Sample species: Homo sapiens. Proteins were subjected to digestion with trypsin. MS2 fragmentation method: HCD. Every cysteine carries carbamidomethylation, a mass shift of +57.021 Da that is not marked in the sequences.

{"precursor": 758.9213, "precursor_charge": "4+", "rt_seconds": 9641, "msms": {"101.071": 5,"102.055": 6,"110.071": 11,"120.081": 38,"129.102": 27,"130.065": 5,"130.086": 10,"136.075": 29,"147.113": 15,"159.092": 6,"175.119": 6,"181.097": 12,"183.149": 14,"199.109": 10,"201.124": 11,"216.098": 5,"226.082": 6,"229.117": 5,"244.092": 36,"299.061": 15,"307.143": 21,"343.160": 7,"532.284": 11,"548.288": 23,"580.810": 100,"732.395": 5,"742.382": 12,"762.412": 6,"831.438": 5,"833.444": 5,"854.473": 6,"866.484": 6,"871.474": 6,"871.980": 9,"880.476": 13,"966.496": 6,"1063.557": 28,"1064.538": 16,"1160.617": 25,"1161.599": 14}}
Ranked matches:
* NEVDLVVHSLKDLPTVLPPGFTIGAICK (confidence 0.90)
Modified residues: only the fixed ones
Mass error: +4.8 ppm
Matched intensity: 75%
Backbone bonds with an ion: 10 of 27
Organism: Homo sapiens
Peak assignments: {"imm(E)": 102.055, "imm(H)": 110.071, "imm(F)": 120.081, "y1-H2O": 129.102, "y1-NH3": 130.086, "y1": 147.113, "internal PT-H2O": 181.097, "internal PT": 199.109, "internal SL": 201.124, "a2": 216.098, "b2-H2O": 226.082, "internal EV": 229.117, "b2": 244.092, "y2": 307.143, "b3": 343.160, "y10++": 532.284, "y5": 548.288, "y11++": 580.810, "y7": 762.412, "b16-H2O++": 871.474, "b16-NH3++": 871.980, "b16++": 880.476, "y9": 966.496, "y10": 1063.557, "y11": 1160.617}